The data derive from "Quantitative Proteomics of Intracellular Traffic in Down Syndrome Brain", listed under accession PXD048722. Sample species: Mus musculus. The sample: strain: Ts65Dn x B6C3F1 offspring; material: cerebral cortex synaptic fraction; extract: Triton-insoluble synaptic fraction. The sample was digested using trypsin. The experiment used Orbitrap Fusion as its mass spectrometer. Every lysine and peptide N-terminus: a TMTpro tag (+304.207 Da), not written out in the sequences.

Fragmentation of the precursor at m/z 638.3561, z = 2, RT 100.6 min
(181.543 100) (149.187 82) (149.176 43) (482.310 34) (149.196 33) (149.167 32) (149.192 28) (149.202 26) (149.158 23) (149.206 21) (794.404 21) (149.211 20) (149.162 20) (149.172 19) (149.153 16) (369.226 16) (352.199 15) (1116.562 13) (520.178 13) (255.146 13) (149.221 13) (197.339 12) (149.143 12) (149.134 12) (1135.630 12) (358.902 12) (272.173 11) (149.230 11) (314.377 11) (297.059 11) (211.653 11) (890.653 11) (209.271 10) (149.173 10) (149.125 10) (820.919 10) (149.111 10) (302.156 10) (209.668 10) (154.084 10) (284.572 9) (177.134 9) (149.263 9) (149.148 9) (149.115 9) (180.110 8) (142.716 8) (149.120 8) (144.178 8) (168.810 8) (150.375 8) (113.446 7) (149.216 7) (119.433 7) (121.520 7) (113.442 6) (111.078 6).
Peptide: TAVCDIPPR
Assignment confidence: fairly confident
Modified residues: only the fixed ones | Molecular formula: C49[13C]7H95N13[15N]2O16S | Error: -0.1 ppm | Matched intensity: 12% | Observed mass: 1274.698 Da
Interpreted peaks:
482.310: y4
794.404: b5
369.226: y3
352.199: y3-NH3
255.146: y2-NH3
272.173: y2